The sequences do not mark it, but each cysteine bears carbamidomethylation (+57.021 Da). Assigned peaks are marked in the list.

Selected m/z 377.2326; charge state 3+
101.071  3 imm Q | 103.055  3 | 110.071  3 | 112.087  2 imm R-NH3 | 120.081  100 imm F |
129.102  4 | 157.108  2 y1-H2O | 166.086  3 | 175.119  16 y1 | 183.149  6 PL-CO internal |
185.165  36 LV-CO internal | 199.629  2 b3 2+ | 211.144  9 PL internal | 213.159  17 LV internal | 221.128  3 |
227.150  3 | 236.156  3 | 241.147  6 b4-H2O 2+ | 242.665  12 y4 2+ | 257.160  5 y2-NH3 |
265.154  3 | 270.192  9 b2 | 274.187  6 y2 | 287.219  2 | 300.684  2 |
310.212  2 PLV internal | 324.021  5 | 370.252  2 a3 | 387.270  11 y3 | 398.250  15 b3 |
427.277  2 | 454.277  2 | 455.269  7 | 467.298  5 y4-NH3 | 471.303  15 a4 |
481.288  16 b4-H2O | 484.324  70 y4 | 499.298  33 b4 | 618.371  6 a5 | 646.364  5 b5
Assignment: RLQTFPLVR
Reliability: high
Organism: Homo sapiens; Residues the ladder does not order: R1-L2

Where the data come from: This sample is of Homo sapiens origin. The digesting enzyme was trypsin. The fragmentation method was HCD.